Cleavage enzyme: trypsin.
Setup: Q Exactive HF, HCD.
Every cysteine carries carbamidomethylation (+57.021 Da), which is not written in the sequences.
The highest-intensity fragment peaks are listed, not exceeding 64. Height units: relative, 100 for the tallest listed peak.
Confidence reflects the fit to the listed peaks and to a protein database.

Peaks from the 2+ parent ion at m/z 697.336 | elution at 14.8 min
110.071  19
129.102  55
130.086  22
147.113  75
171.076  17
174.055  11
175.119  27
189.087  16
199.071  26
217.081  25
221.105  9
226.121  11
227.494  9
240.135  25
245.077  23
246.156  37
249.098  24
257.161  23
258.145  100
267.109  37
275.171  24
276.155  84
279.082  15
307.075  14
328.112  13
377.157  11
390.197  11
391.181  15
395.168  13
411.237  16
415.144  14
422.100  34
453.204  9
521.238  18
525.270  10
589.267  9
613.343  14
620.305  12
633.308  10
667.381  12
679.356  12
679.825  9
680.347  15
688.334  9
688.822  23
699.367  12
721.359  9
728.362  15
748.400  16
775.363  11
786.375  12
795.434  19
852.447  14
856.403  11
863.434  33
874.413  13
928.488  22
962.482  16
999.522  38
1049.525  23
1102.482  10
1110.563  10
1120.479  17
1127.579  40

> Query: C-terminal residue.
Arginine (R).

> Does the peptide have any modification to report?
No, none.

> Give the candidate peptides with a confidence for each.
EHQASLDINNPR, fairly confident

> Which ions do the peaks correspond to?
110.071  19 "immonium H"
129.102  55 "unknown"
130.086  22 "unknown"
147.113  75 "unknown"
171.076  17 "unknown"
174.055  11 "unknown"
175.119  27 "y1"
189.087  16 "unknown"
199.071  26 "unknown"
217.081  25 "unknown"
221.105  9 "unknown"
226.121  11 "unknown"
227.494  9 "unknown"
240.135  25 "unknown"
245.077  23 "unknown"
246.156  37 "unknown"
249.098  24 "b2-18"
257.161  23 "unknown"
258.145  100 "unknown"
267.109  37 "b2"
275.171  24 "unknown"
276.155  84 "unknown"
279.082  15 "unknown"
307.075  14 "unknown"
328.112  13 "unknown"
377.157  11 "b3-18"
390.197  11 "unknown"
391.181  15 "b7(2+)"
395.168  13 "b3"
411.237  16 "unknown"
415.144  14 "unknown"
422.100  34 "unknown"
453.204  9 "unknown"
521.238  18 "unknown"
525.270  10 "unknown"
589.267  9 "unknown"
613.343  14 "y5"
620.305  12 "unknown"
633.308  10 "unknown"
667.381  12 "unknown"
679.356  12 "unknown"
679.825  9 "unknown"
680.347  15 "unknown"
688.334  9 "precursor-18(2+)"
688.822  23 "unknown"
699.367  12 "unknown"
721.359  9 "unknown"
728.362  15 "y6"
748.400  16 "unknown"
775.363  11 "unknown"
786.375  12 "unknown"
795.434  19 "unknown"
852.447  14 "unknown"
856.403  11 "unknown"
863.434  33 "unknown"
874.413  13 "unknown"
928.488  22 "y8"
962.482  16 "unknown"
999.522  38 "y9"
1049.525  23 "unknown"
1102.482  10 "unknown"
1110.563  10 "y10-17"
1120.479  17 "unknown"
1127.579  40 "y10"

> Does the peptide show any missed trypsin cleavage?
No missed cleavages.

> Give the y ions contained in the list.
y1, y5, y6, y8, y9 and y10.

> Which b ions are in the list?
b2, b3 and b7.

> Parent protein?
Cytochrome P450 2E1 (CYP2C87, Q3SZK5), residues 252 to 263.